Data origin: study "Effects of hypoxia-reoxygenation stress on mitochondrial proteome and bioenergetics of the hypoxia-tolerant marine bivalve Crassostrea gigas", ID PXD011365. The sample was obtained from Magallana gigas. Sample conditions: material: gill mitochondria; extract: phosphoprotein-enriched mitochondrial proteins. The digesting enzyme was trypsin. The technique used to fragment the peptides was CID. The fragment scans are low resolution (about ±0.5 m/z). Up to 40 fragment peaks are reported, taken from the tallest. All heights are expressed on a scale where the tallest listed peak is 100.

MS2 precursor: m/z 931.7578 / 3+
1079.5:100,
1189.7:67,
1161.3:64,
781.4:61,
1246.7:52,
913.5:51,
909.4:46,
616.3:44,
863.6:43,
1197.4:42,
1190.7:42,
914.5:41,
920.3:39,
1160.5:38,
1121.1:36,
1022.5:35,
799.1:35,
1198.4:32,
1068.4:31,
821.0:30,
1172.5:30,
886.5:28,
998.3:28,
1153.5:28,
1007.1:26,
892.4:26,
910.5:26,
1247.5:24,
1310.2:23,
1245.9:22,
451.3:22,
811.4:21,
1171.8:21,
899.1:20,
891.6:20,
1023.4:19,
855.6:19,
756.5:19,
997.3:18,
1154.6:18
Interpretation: C(+71.04)QIHEEWAEGKEEMLQSQDYLR 0.70
Observed mass: 2792.252 Da
Fragment ions:
1079.5:100 (unassigned),
1189.7:67 (y19^2),
1161.3:64 (unassigned),
781.4:61 (y6),
1246.7:52 (unassigned),
913.5:51 (unassigned),
909.4:46 (y7),
616.3:44 (unassigned),
863.6:43 (y14^2),
1197.4:42 (b9),
1190.7:42 (unassigned),
914.5:41 (unassigned),
920.3:39 (unassigned),
1160.5:38 (unassigned),
1121.1:36 (y18^2),
1022.5:35 (y8),
799.1:35 (y13^2),
1198.4:32 (b9 iso1),
1068.4:31 (b8),
821.0:30 (b13^2),
1172.5:30 (unassigned),
886.5:28 (b14^2),
998.3:28 (unassigned),
1153.5:28 (y9),
1007.1:26 (b16^2),
892.4:26 (y7-NH3),
910.5:26 (y7 iso1),
1247.5:24 (unassigned),
1310.2:23 (y21^2 or b21^2),
1245.9:22 (y20^2),
451.3:22 (y3),
811.4:21 (b6),
1171.8:21 (b19^2),
899.1:20 (y15^2),
891.6:20 (unassigned),
1023.4:19 (y8 iso1),
855.6:19 (unassigned),
756.5:19 (b12^2),
997.3:18 (b7),
1154.6:18 (y9 iso1)